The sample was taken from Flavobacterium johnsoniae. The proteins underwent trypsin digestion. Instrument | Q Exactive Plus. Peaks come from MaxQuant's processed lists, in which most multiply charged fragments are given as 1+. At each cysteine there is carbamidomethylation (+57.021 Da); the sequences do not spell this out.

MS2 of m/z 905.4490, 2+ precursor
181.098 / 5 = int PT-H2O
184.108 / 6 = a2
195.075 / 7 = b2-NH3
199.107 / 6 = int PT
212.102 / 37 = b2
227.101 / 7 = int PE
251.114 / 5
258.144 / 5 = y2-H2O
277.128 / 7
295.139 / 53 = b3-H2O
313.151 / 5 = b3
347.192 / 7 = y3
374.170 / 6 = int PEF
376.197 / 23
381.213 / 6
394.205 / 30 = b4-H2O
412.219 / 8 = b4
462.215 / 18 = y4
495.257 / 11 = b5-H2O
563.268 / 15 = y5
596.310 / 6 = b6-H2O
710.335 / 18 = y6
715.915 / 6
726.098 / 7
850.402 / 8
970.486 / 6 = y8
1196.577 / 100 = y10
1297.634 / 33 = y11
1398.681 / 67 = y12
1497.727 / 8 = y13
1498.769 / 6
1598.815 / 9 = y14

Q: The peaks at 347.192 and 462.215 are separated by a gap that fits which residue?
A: They sit 115.023 apart, and that matches asparagine (N) with deamidation (residue mass 115.027).

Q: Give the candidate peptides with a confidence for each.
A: NPTVTTPEFLFTN[Deamidated]AEK
Confidence: almost certain